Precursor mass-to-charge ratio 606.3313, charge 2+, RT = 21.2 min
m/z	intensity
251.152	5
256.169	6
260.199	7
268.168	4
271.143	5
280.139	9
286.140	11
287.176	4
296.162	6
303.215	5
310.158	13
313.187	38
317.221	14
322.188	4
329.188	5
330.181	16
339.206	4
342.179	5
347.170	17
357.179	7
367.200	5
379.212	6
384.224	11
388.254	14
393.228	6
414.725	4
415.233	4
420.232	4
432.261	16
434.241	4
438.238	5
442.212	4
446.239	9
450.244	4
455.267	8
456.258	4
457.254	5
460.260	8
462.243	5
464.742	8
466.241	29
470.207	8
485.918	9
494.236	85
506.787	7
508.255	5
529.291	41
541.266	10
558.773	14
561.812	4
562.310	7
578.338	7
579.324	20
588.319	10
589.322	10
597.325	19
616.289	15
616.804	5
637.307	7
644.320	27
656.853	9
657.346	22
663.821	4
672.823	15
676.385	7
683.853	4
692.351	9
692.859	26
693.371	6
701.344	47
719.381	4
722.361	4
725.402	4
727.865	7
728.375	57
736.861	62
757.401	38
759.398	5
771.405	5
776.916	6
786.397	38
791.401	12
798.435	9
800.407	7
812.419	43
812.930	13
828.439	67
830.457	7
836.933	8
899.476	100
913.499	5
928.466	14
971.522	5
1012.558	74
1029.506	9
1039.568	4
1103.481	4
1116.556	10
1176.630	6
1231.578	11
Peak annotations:
296.162 → b3-NH3
313.187 → b3
367.200 → b4-NH3
384.224 → b4
414.725 → y5^2+
438.238 → b5-NH3
450.244 → y6^2+
455.267 → b5
506.787 → y7^2+
529.291 → y2
561.812 → y8-H2O^2+
597.325 → precursor-H2O^2+
644.320 → y3
757.401 → y4
828.439 → y5
899.476 → y6
1012.558 → y7
First choice: AQIAALDK(bio)R - 0.85; none of these - 0.15
PTMs: biotinylation on K8
Molecular formula: C52H90N16O15S
Monoisotopic mass: 1210.6492 Da
Explained intensity: 32%
Cleavages seen: 6 of 8
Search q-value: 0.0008

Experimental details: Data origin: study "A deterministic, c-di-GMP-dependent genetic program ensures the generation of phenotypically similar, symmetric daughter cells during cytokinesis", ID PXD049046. Origin (species): Myxococcus xanthus. Sample details: material: cells; treatment: biotin 100 µM and cephalexin 35 µg/ml; time: 4 h; medium: 1% CTT liquid medium; extract: streptavidin enrichment of biotinylated proteins, on-bead tryptic digest. The sample was digested using trypsin. Instrument: Orbitrap Exploris 480 (fragmentation by HCD).